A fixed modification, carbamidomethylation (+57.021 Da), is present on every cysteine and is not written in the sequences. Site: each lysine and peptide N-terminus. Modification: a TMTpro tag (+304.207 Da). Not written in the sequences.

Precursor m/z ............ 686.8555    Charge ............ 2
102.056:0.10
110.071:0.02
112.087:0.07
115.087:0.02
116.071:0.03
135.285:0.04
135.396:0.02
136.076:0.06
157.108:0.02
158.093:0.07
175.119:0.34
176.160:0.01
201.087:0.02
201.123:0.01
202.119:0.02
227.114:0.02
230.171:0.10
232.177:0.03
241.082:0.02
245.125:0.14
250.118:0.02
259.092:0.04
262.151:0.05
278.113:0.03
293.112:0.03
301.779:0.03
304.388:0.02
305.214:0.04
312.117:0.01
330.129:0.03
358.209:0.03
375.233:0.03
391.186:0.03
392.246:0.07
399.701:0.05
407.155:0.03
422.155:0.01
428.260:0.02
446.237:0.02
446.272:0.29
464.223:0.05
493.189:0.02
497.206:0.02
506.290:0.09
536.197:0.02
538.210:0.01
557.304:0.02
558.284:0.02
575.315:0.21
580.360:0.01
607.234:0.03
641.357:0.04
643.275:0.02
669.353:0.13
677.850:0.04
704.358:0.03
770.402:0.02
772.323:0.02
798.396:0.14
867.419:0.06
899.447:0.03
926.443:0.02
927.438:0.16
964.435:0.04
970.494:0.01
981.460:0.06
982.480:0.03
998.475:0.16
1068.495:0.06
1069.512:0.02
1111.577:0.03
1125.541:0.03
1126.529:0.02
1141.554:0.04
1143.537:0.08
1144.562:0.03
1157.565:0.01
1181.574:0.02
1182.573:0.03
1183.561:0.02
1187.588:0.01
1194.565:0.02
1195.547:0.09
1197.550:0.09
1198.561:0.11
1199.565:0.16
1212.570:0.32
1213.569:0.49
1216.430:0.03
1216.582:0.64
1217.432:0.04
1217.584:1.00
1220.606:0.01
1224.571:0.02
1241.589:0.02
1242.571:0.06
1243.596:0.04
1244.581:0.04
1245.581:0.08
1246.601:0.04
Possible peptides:
1) SNYEEALSR	99%
Modified residues: only the fixed ones; Monoisotopic mass: 1371.6955 Da; Intensity explained: 37%; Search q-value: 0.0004; Residues the ladder does not order: none
Peak assignments: imm(E) (102.056) | imm(R-NH3) (112.087) | imm(Y) (136.076) | y1-H2O (157.108) | y1-NH3 (158.093) | y1 (175.119) | y2-NH3 (245.125) | y2 (262.151) | tag ion (305.214) | internal EEA-H2O (312.117) | internal EEA (330.129) | y3-NH3 (358.209) | y3 (375.233) | b1 (392.246) | internal NYE (407.155) | internal YEE (422.155) | y4-H2O (428.260) | y4 (446.272) | b2 (506.290) | internal NYEE (536.197) | y5-H2O (557.304) | y5-NH3 (558.284) | y5 (575.315) | a3 (641.357) | b3 (669.353) | p-H2O 2+ (677.850) | y6 (704.358) | a4 (770.402) | b4 (798.396) | y7 (867.419) | a5 (899.447) | b5 (927.438) | y8-NH3 (964.435) | y8 (981.460) | b6 (998.475) | b8-NH3 (1181.574)

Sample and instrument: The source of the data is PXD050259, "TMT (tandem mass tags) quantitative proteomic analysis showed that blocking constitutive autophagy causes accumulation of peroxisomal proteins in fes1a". Organism: Arabidopsis thaliana. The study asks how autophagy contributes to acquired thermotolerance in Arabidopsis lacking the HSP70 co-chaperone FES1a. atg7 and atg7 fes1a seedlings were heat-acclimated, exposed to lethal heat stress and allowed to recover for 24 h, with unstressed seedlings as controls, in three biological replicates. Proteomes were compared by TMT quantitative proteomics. Conditions of this sample: material: seedlings; medium: MS solid medium. Proteolytic enzyme: trypsin. The instrument was Q Exactive HF, and the fragmentation method was HCD.